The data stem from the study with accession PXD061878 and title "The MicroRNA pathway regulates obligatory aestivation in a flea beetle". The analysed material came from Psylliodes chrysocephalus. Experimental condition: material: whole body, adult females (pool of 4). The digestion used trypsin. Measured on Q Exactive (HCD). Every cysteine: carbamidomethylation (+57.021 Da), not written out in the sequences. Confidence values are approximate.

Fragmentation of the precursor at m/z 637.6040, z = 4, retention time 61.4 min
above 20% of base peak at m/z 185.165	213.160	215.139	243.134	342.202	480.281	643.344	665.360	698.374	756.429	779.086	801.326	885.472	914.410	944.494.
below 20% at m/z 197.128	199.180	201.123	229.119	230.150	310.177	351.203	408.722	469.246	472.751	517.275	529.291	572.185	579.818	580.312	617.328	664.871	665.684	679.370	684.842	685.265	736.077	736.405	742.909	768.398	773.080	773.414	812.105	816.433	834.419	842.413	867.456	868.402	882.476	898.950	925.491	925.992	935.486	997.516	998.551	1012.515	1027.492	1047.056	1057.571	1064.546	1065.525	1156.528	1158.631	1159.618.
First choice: LVEIVGSHDLGVGITLGAHQSIGFK - very high, 99%
Modifications: none; Elemental formula: C115H187N31O34; Theoretical neutral mass: 2546.3857 Da; Error: +0.5 ppm; Bonds covered: 14 of 24; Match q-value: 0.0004; Source protein: Very long-chain specific acyl-CoA dehydrogenase, mitochondrial (PSYICH_LOCUS4411, A0A9P0CMP5); Species: Psylliodes chrysocephalus; Measured neutral mass: 2546.387 Da; Order not shown by the fragments: G6-S7, H8-L10, G11-V12, G13-I14, G17-A18, Q20-I22, G23-K25
Assigned peaks: 185.165: a2+, 197.128: int. IT-H2O, 201.123: int. SI, 213.160: b2+, 215.139: int. IT, 229.119: int. VE, 243.134: int. EI, 342.202: b3+, 351.203: y3+, 408.722: y7++, 472.751: y9++, 529.291: y10++, 579.818: y11++, 617.328: y18+++, 664.871: y13++, 665.360: y20+++, 679.370: y6+, 698.374: y21+++, 736.077: y22+++, 736.405: y22+++ M+1, 742.909: y15++, 779.086: y23+++, 812.105: y24+++, 816.433: y7+, 925.491: y18++, 925.992: b19-H2O++, 944.494: y9+, 997.516: y20++, 1047.056: y21++, 1057.571: y10+, 1158.631: y11+, 1159.618: y23-NH3++
Probably co-isolated: TKPDDEDLLEIYGLYK (3+), giving 230.150: b2+, 310.177: y2+, 480.281: y4+, 643.344: y5+, 756.429: y6+, 801.326: b7+, 885.472: y7+, 914.410: b8+, 998.551: y8+, 1027.492: b9+, 1156.528: b10+